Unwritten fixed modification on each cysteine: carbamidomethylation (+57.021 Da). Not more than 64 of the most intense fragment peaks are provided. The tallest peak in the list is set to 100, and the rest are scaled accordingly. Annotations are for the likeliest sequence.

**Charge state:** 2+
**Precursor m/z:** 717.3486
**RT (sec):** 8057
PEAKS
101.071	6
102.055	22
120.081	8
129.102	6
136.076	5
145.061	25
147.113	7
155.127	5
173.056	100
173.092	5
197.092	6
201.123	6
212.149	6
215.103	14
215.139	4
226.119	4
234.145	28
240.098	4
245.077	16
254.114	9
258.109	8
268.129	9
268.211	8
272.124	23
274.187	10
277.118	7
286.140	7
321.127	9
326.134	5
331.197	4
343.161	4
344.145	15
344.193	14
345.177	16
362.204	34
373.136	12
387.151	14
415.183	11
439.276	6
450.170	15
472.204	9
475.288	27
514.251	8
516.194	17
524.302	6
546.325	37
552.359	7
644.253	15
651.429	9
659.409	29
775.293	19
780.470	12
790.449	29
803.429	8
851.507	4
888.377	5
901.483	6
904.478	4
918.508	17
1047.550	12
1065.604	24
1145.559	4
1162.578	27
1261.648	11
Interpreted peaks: 147.113 y1; 234.145 y2; 362.204 y3; 475.288 y4; 546.325 y5; 659.409 y6; 790.449 y7; 918.508 y8; 1047.550 y9; 1162.578 y10; 1261.648 y11; 173.056 b1; 272.124 b2; 387.151 b3; 516.194 b4; 644.253 b5; 775.293 b6; 888.377 b7; 129.102 y1-H2O; 344.193 y3-H2O; 345.177 y3-NH3; 901.483 y8-NH3; 1145.559 y10-NH3; 254.114 b2-H2O; 145.061 a1; 215.103 internal-VD; 240.098 internal-EQ-H2O; 245.077 internal-DE; 258.109 internal-EQ; 326.134 internal-VDE-H2O; 344.145 internal-VDE; 373.136 internal-DEQ; 472.204 internal-VDEQ; 101.071 Q immonium; 102.055 E immonium
Top candidate: (+43.01)-EVDEQMLAIQSK (99%)
Chemical formula: C59H100N16O23S
Theoretical neutral mass: 1432.6868 Da
Mass error: -2.9 ppm
Matched intensity: 74%
Neutral mass: 1432.683 Da

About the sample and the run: Origin (species): Homo sapiens. Recorded for this sample: material: cells; strain: 143B.TK- and its rho0 derivative (mixed); method: SILAC labelling, Q Exactive; silac mix: rho0 cells versus parental 143B.TK- cells. The protease used was trypsin. Note that fragmentation was by HCD.